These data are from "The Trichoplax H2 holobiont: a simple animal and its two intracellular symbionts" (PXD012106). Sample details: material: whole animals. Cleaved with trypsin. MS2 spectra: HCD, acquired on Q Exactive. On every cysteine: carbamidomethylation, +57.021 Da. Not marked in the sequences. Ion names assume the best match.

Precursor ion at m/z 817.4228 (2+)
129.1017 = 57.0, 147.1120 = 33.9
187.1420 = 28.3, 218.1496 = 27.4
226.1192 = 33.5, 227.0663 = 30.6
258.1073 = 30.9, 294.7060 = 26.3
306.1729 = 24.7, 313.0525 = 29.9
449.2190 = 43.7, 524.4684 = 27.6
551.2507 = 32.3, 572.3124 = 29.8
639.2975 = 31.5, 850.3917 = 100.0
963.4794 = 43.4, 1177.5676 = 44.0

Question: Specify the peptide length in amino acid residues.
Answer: Its length is 14 residues.

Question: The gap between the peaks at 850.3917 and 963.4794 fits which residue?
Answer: The match is leucine or isoleucine (L/I): gap 113.0877, residue mass 113.0841.

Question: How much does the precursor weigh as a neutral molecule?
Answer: A neutral mass of 1632.831 Da follows from (m/z − 1.00728) × 2.

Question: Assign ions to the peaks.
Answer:
y1-H2O	129.1017
y1	147.1120
a2	187.1420
y2	218.1496
y4	449.2190
b5	572.3124
y7	850.3917
y8	963.4794
y10	1177.5676

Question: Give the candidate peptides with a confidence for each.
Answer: LTNKDVICQIACAK, secure, 99%

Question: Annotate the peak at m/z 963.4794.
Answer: At m/z 963.4794: y8, corresponding to the last 8 residues (ICQIACAK), charge 1+.

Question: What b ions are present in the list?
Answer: b5.

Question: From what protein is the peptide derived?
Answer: Large ribosomal subunit protein uL18 (TRIADDRAFT_37180, B3RNF8, Trichoplax adhaerens), residues 55 to 68.

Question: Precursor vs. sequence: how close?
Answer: The m/z calculates to 817.4237, so the error is -1.0 ppm.